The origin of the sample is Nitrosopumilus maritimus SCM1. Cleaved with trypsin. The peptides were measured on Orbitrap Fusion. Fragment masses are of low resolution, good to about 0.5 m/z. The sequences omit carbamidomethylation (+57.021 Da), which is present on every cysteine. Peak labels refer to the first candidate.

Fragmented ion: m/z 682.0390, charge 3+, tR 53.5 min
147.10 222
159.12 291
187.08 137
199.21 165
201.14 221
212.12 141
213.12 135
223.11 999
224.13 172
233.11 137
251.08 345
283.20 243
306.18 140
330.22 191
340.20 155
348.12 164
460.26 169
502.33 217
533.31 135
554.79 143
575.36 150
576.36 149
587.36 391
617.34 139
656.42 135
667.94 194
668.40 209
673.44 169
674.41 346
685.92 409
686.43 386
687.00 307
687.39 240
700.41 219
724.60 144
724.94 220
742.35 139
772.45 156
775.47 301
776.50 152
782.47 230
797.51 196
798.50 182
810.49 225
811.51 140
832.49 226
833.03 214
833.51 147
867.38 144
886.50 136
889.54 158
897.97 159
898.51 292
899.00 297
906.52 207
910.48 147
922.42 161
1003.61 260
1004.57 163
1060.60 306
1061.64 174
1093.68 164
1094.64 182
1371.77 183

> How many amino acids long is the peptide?
The peptide has 21 residues.

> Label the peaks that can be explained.
mz,ion
147.10,y1
575.36,y5
775.47,y7
906.52,y8
1003.61,y9
502.33,y9²⁺
1060.60,y10
159.12,b2
306.18,b3
889.54,y8-NH3
460.26,b5-H2O
810.49,b9-H2O
656.42,y6-H2O or b7-H2O
674.41,y6 or b7
685.92,y14²⁺ or b15²⁺
776.50,y7 isotope
811.51,b9-H2O isotope
1004.57,y9 isotope
1061.64,y10 isotope

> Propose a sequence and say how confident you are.
ASFATPVPGGVGPMTVAMLLK, 0.99